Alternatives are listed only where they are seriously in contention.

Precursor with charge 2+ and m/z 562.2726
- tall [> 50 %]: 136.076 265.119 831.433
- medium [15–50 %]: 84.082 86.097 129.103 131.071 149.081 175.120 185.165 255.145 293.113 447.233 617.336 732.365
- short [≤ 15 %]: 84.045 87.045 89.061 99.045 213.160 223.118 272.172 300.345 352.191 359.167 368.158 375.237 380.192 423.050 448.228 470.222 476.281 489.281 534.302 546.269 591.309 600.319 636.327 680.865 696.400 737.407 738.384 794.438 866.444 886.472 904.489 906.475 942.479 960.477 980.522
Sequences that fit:
  YEVDQNSIR, firm, 99%
Modifications: none
Elemental formula: C47H74N14O18
Calculated monoisotopic mass: 1122.5306 Da
Precursor error: +0.1 ppm
Bonds covered: 7 of 8
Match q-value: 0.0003
Source protein: Phosphoglycerate mutase (PF3D7_1409600, Q8ILZ9)
Observed mass: 1122.531 Da
Order not fixed by the main ion series: S7-I8
Matched peaks:
136.08: Y immonium
265.12: a2
831.43: y7
293.11: b2
86.10: L/I immonium
732.37: y6
175.12: y1
617.34: y5
960.48: y8
489.28: y4
84.05: E-H2O immonium
375.24: y3
600.32: y5-NH3

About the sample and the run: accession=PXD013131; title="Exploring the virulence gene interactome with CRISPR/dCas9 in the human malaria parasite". The specimen is from Plasmodium falciparum 3D7. Recorded for this sample: strain: 3D7. Protease: trypsin. Peptides were fragmented with HCD and the spectra were recorded on Q Exactive HF-X.